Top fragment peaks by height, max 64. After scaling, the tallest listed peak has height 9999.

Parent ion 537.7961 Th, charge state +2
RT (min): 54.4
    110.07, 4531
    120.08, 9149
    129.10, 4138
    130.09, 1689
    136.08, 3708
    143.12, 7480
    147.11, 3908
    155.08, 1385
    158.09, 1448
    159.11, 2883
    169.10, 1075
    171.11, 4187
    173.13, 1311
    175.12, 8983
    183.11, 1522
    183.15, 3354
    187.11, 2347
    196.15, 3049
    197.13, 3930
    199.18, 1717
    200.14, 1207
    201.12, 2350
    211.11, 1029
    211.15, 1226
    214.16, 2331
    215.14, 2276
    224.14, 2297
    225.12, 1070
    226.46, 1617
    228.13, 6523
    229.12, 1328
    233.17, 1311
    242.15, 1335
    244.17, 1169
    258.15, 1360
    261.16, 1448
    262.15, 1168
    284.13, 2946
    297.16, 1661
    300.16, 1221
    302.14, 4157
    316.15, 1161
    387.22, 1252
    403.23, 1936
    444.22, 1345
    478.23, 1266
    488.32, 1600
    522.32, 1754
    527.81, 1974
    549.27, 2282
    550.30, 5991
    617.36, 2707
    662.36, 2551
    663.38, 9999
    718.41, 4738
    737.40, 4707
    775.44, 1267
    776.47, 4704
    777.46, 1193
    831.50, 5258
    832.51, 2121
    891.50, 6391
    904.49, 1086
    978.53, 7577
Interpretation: GLEILAAMEK (very strong)
Theoretical neutral mass: 1073.5791 Da
Precursor mass error: -1.3 ppm
Bond coverage: 6 of 9
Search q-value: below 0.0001
Order not shown by the fragments: G1-L2, A7-E9
Identified fragments:
* 129.10 = y1-H2O+
* 130.09 = y1-NH3+
* 143.12 = a2+
* 147.11 = y1+
* 171.11 = b2+
* 258.15 = y2-H2O+
* 300.16 = b3+
* 478.23 = y4+
* 549.27 = y5+
* 662.36 = y6+
* 775.44 = y7+
* 904.49 = y8+

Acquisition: enzyme=trypsin. The data were collected using HCD fragmentation.